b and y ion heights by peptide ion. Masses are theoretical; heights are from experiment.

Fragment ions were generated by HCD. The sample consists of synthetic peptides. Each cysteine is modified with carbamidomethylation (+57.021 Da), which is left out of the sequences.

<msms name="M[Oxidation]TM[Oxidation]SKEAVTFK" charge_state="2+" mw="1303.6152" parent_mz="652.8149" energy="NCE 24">
<mass>147.113 249.090 294.181 395.229 396.126 455.704 483.158 494.297 506.228 528.773 565.334 579.297 579.762 611.253 694.377 740.295 811.332 822.472 909.504 910.401 1011.449 1056.539 1157.587 1158.517</mass>
<intensity>60 39 85 100 24 5 10 18 31 44 31 26 6 11 48 18 15 23 48 61 47 31 13 31</intensity>
<assignment>"y1" "b2" "y2" "y3" "b3" "b8++" "b4" "y4" "b9++" "y9++" "y5" "y10++" "b10++" "b5" "y6" "b6" "b7" "y7" "y8" "b8" "b9" "y9" "y10" "b10"</assignment>
</msms>

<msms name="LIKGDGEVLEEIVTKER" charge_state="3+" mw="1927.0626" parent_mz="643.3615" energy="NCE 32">
<mass>175.119 227.175 267.156 304.162 316.690 355.270 357.195 373.232 406.729 412.292 432.257 437.753 463.271 502.275 527.319 527.793 533.304 558.817 584.340 592.314 608.351 632.373 701.383 713.383 745.457 758.896 787.407 812.451 851.455 874.499 907.997 925.535 1003.542 1054.578 1116.626 1183.620 1215.694 1296.705 1401.758 1573.807</mass>
<intensity>18 15 4 9 9 1 2 11 5 2 13 7 2 11 3 5 57 10 2 4 7 70 12 16 33 6 51 28 100 38 6 7 36 7 18 11 5 2 2 1</intensity>
<assignment>"y1" "b2" "y4++" "y2" "y5++" "b3" "b7++" "y6++" "b8++" "b4" "y3" "y7++" "b9++" "y8++" "b5" "b10++" "y4" "y9++" "b6" "b11++" "y10++" "y5" "y12++" "b7" "y6" "y13++" "y14++" "b8" "y15++" "y7" "y16++" "b9" "y8" "b10" "y9" "b11" "y10" "b12" "y12" "y14"</assignment>
</msms>

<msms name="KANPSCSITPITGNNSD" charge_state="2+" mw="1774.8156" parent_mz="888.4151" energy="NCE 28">
<mass>200.139 221.077 314.182 335.120 449.163 498.267 506.184 607.232 635.827 658.298 778.380 817.369 821.896 858.414 918.416 959.461 1056.514 1169.598 1270.646 1327.667 1441.710</mass>
<intensity>2 5 17 11 6 5 9 42 5 9 9 74 12 40 18 100 3 55 17 5 5</intensity>
<assignment>"b2" "y2" "b3" "y3" "y4" "b5" "y5" "y6" "b12++" "b6" "b15++" "y8" "b16++" "b8" "y9" "b9" "b10" "b11" "b12" "b13" "b14"</assignment>
</msms>

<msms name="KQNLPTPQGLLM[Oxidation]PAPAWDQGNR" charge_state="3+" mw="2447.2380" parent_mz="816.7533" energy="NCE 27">
<mass>175.119 346.183 371.204 472.223 474.242 482.764 484.288 507.741 539.306 556.268 581.341 589.269 595.848 629.785 669.366 682.388 717.892 753.411 775.348 846.385 883.936 907.500 943.438 964.521 982.986 1014.475 1077.605 1096.549 1111.528 1190.689 1258.563 1337.725 1371.647 1505.814</mass>
<intensity>2 1 2 26 16 6 15 2 8 12 2 6 8 9 12 11 2 3 10 5 7 6 100 8 2 7 18 1 94 14 10 11 3 3</intensity>
<assignment>"y1" "y3" "b3" "y8++" "y4" "b9++" "b4" "y9++" "b10++" "y10++" "b5" "y5" "b11++" "y11++" "b12++" "b6" "b13++" "b14++" "y6" "y7" "y16++" "b8" "y8" "b9" "y18++" "y9" "b10" "y20++" "y10" "b11" "y11" "b12" "y12" "b14"</assignment>
</msms>

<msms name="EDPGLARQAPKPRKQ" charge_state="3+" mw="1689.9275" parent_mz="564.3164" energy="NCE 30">
<mass>147.076 245.077 377.240 528.325 554.839 590.357 646.899 675.410 708.889 723.936 753.473 772.936 781.450 938.469</mass>
<intensity>13 13 8 26 3 13 8 31 5 100 10 3 5 3</intensity>
<assignment>"y1" "b2" "y6++" "y4" "y9++" "y10++" "y11++" "y12++" "b13++" "y13++" "y6" "b14++" "y14++" "b9"</assignment>
</msms>

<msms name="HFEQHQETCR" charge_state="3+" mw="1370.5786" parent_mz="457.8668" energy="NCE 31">
<mass>175.119 285.135 335.150 404.180 415.682 436.197 468.702 542.236 544.233 565.240 617.767 679.295 693.298 830.357</mass>
<intensity>57 47 10 30 46 49 9 46 22 96 55 26 100 14</intensity>
<assignment>"y1" "b2" "y2" "b6++" "y6++" "y3" "b7++" "b4" "y8++" "y4" "y9++" "b5" "y5" "y6"</assignment>
</msms>

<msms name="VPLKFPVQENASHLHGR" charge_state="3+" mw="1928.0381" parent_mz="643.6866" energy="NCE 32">
<mass>175.119 197.128 232.140 310.175 310.213 341.718 353.691 369.199 389.209 438.307 446.231 482.283 510.752 574.781 585.376 612.343 619.342 624.316 672.842 682.429 706.374 724.388 746.376 777.411 781.497 810.424 866.966 891.454 915.492 1020.497 1148.556 1247.624 1310.710 1344.677</mass>
<intensity>6 32 17 7 8 2 6 27 3 9 5 18 3 12 12 1 17 9 100 2 21 1 60 12 2 28 15 14 8 13 10 4 1 9</intensity>
<assignment>"y1" "b2" "y2" "y5++" "b3" "b6++" "y6++" "y3" "y7++" "b4" "y8++" "y4" "y9++" "y10++" "b5" "b11++" "y5" "y11++" "y12++" "b6" "y6" "b13++" "y13++" "y7" "b7" "y14++" "y15++" "y8" "y16++" "y9" "y10" "y11" "b12" "y12"</assignment>
</msms>

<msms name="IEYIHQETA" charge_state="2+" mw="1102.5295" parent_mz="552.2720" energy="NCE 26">
<mass>191.103 243.134 392.703 406.197 431.209 448.204 457.224 507.748 519.281 585.263 656.340 698.347 784.399 861.410 913.441 990.453 1014.489</mass>
<intensity>26 93 2 12 4 4 12 13 1 31 6 15 7 100 29 44 4</intensity>
<assignment>"y2" "b2" "b6++" "b3" "y7++" "y4" "b7++" "b8++" "b4" "y5" "b5" "y6" "b6" "y7" "b7" "y8" "b8"</assignment>
</msms>

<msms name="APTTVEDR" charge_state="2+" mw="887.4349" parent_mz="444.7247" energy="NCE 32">
<mass>169.097 175.119 259.632 270.145 290.146 310.156 371.193 409.206 419.188 518.257 619.305 720.352 817.405</mass>
<intensity>29 30 2 5 19 6 2 47 33 50 90 100 11</intensity>
<assignment>"b2" "y1" "y4++" "b3" "y2" "y5++" "b4" "y7++" "y3" "y4" "y5" "y6" "y7"</assignment>
</msms>

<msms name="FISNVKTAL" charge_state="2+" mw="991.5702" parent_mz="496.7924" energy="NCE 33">
<mass>132.102 203.139 261.160 304.187 348.192 423.258 432.282 462.235 531.350 561.303 645.393 732.425 790.446 845.509 861.483</mass>
<intensity>20 8 47 5 5 2 64 3 15 5 12 100 3 9 2</intensity>
<assignment>"y1" "y2" "b2" "y3" "b3" "y8++" "y4" "b4" "y5" "b5" "y6" "y7" "b7" "y8" "b8"</assignment>
</msms>

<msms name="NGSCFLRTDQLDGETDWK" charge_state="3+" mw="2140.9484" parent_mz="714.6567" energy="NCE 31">
<mass>147.113 172.072 259.104 333.192 448.219 549.267 732.342 732.830 735.331 788.884 850.358 862.418 942.433 963.442 985.949 1014.460 1051.463 1179.521</mass>
<intensity>27 39 17 100 19 19 27 14 59 33 68 56 44 26 29 16 11 6</intensity>
<assignment>"y1" "b2" "b3" "y2" "y3" "y4" "y12++" "b13++" "y6" "y13++" "y7" "y14++" "y15++" "y8" "y16++" "y17++" "b9" "b10"</assignment>
</msms>

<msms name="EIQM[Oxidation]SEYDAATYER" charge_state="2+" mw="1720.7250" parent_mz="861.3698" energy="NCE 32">
<mass>175.119 243.134 304.162 371.193 467.225 518.228 568.273 639.310 710.347 825.374 988.437 1117.480 1204.512 1351.547 1479.606</mass>
<intensity>29 7 14 16 26 4 40 32 71 54 92 46 100 19 5</intensity>
<assignment>"y1" "b2" "y2" "b3" "y3" "b4" "y4" "y5" "y6" "y7" "y8" "y9" "y10" "y11" "y12"</assignment>
</msms>

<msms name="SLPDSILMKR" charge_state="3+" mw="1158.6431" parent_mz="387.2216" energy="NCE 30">
<mass>175.119 201.123 274.173 303.214 330.715 374.231 413.203 431.744 434.254 480.271 547.338 660.423 747.455 862.482</mass>
<intensity>63 40 2 22 3 22 14 33 55 73 89 26 93 100</intensity>
<assignment>"y1" "b2" "y4++" "y2" "y5++" "y6++" "b4" "y7++" "y3" "y8++" "y4" "y5" "y6" "y7"</assignment>
</msms>